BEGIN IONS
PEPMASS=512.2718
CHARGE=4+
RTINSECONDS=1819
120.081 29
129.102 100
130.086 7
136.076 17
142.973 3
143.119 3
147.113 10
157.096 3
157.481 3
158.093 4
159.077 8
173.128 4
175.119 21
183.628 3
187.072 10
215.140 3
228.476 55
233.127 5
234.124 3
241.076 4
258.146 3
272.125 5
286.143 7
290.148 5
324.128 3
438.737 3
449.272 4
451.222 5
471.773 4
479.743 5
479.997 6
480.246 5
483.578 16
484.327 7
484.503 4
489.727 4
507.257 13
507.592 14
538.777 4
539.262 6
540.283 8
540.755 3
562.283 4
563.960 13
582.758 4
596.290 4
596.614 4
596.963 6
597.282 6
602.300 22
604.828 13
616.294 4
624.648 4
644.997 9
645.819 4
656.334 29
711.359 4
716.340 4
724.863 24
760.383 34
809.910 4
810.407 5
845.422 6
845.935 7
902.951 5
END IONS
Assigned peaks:
| m/z | ion |
|---|---|
| 760.383 | y13++ |
| 656.334 | y11++ |
| 724.863 | y12++ |
| 602.300 | y16+++ |
| 175.119 | y1 |
| 483.578 | y12+++ |
| 507.592 | y13+++ isotope |
| 507.257 | y13+++ |
| 563.960 | y15+++ |
| 604.828 | y10++ |
| 644.997 | y17+++ |
| 540.283 | y14+++ |
| 845.422 | y15++ |
| 810.407 | y14++ isotope |
| 902.951 | y16++ |
| 471.773 | y8++ |
| 624.648 | b17+++ |
| 716.340 | y12-NH3++ |
| 809.910 | y14++ |
| 158.093 | y1-NH3 |
Interpretation: LKDAVAHCHEAERNIALR [near certain, 99%]
Molecular formula: C86H144N30O26S
Monoisotopic mass: 2045.0589 Da
Explained intensity: 39%
Backbone bonds with an ion: 10 of 17
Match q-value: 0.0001
Stretches of unproven order: H9-E10, A11-L17

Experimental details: Sample origin: Homo sapiens. Sample conditions: strain: HEK-293T; material: nuclear extract; extract: mNeonGreen-Trap immunoprecipitation. The digestion used trypsin. Instrument: Orbitrap Exploris 480; fragmentation: HCD.